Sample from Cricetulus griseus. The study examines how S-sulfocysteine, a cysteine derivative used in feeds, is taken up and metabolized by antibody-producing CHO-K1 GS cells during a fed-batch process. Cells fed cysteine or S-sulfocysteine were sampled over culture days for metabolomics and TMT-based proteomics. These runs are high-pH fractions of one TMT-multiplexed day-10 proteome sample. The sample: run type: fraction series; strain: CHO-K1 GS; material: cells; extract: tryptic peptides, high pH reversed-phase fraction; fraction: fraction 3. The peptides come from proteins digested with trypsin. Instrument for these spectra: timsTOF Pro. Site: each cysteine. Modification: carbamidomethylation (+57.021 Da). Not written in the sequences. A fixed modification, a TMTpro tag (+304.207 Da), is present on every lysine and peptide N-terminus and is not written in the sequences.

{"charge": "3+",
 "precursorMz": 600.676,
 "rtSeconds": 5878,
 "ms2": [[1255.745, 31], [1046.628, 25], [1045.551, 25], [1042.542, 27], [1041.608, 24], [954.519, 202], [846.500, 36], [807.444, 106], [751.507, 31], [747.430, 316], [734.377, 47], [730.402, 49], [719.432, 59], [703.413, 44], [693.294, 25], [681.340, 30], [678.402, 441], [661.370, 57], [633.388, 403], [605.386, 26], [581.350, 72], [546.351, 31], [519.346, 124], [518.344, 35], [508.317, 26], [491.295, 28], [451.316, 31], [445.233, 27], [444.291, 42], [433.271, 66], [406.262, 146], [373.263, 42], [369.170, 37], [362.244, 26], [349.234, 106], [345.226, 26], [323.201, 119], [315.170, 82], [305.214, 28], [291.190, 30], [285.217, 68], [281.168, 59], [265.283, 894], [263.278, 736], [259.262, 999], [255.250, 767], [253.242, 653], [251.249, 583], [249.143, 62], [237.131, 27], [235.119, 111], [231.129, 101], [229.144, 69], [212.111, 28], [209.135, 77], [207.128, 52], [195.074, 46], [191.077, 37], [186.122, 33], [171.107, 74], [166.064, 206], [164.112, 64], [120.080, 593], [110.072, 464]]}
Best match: TLNNVFEPHVAVR
Est. probability: 0.99
Modifications: only the fixed ones
Matched intensity: 32%
Bonds covered: 10 of 12
Cleavage: one end was not made by the enzyme
Peak identities: y3 (345.226), y4 (444.291), y5 (581.350), y6 (678.402), y7 (807.444), y8 (954.519), b1 (406.262), b2 (519.346), b3 (633.388), b4 (747.430), b5 (846.500), y6-NH3 (661.370), b4-NH3 (730.402), a4 (719.432), imm(H) (110.072), imm(F) (120.080), whole tag (305.214)